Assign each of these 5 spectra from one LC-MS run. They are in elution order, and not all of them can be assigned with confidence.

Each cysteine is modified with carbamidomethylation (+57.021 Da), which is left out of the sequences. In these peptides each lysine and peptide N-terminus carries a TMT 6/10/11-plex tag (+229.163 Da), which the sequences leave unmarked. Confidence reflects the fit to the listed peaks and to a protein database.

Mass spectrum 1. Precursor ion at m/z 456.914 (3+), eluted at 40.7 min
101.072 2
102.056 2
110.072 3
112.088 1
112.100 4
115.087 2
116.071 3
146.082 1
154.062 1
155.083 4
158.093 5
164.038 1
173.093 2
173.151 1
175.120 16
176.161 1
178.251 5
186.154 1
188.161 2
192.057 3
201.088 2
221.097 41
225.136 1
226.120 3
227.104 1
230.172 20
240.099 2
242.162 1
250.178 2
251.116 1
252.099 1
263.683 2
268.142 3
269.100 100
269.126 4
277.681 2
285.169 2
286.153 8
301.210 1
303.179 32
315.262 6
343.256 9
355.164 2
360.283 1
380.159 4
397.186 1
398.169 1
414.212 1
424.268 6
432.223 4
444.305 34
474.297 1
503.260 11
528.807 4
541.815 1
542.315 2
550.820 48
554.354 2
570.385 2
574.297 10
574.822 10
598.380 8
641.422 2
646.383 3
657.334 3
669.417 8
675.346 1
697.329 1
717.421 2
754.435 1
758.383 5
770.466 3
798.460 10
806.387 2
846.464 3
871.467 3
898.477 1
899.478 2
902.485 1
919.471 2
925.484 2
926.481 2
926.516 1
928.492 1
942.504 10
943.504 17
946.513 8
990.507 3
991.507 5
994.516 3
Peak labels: none
Match: not identified

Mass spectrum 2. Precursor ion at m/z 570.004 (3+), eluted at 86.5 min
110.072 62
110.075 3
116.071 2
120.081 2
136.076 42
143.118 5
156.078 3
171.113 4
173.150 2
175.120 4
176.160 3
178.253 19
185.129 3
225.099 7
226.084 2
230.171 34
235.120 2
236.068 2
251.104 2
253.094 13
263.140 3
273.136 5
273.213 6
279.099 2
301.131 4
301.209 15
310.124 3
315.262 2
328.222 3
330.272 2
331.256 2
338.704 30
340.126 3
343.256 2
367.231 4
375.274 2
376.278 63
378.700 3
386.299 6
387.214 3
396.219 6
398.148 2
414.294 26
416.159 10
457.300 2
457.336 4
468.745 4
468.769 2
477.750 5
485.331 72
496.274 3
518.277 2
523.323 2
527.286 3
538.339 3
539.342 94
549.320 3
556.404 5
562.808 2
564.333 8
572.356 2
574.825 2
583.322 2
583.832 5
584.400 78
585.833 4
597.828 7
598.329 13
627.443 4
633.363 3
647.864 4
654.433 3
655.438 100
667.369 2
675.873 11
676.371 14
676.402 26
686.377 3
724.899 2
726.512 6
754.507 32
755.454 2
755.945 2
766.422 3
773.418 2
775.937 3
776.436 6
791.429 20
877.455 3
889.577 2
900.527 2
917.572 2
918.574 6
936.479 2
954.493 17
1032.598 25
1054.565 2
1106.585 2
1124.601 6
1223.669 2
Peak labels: 376.278 -> y1 | 1223.669 -> y8 | 301.209 -> b1 | 414.294 -> b2 | 485.331 -> b3 | 273.213 -> a1 | 386.299 -> a2 | 457.336 -> a3 | 230.171 -> cleaved tag
Match: AIASM(+15.99)INRTEK
Estimated confidence: long shot, 30%
Other contenders: other, likely, 70%

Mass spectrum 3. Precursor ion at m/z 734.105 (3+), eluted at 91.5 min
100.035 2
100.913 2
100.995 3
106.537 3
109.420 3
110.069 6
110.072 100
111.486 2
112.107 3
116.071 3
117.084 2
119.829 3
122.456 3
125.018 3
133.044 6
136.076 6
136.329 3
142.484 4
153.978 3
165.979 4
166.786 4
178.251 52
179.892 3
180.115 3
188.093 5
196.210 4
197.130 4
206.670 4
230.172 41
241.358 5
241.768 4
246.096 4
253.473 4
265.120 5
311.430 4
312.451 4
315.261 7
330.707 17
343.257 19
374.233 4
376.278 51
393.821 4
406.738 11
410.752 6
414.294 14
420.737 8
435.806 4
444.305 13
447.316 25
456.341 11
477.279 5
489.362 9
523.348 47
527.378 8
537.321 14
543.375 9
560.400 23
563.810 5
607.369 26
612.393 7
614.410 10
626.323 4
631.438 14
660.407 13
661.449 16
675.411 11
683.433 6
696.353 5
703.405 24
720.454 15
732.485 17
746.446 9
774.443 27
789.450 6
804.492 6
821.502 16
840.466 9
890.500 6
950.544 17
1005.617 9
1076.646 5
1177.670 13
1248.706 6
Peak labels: none
Match: not identified

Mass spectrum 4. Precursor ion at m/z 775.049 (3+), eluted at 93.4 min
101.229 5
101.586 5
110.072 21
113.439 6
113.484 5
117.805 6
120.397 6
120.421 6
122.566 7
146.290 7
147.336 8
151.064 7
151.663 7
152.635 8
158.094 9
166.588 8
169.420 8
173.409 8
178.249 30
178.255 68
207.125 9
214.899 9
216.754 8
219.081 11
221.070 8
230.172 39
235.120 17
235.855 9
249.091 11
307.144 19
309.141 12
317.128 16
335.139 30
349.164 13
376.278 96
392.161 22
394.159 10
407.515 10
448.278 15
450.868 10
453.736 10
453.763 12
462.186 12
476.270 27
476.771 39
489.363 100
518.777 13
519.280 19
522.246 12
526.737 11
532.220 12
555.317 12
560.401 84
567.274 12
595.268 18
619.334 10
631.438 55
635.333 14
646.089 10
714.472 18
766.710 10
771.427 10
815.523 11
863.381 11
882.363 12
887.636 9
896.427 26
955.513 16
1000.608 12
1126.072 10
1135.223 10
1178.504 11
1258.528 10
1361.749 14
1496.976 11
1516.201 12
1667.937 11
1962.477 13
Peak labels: none
Match: no peptide assigned

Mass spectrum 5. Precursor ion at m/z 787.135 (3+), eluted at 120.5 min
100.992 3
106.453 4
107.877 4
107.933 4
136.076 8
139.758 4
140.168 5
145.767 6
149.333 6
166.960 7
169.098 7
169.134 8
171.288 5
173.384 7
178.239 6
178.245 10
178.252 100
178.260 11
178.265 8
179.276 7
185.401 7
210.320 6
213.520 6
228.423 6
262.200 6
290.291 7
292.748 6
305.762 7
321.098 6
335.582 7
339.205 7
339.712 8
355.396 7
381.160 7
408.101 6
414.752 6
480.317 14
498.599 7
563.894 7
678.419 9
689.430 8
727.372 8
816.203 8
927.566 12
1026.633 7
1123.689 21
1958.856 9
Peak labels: 927.566 -> y9 | 1026.633 -> y10 | 1123.689 -> y11 | 480.317 -> b2 | 678.419 -> b4 | 339.712 -> b4²⁺ | 414.752 -> b6-H2O²⁺ | 136.076 -> Imm-Y
Match: LHPTPALGGYPVAEALAIIAR
Estimated confidence: very likely, 90%
Modified residues: only the fixed ones | Matched intensity: 20% | Backbone bonds with an ion: 5 of 20

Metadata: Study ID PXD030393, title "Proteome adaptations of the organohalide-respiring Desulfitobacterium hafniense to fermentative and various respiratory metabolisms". Species sampled: Desulfitobacterium hafniense DCB-2. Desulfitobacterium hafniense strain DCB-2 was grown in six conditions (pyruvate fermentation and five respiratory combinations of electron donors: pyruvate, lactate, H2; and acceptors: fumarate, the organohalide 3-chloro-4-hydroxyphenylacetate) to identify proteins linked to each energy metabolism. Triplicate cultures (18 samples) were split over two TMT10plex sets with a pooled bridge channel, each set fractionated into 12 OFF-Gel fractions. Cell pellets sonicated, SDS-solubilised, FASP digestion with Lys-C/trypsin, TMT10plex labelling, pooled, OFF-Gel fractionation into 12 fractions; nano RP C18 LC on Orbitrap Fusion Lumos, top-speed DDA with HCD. The protein sample was treated with trypsin for digestion. Fragment spectra were generated by HCD and measured on Orbitrap Fusion Lumos.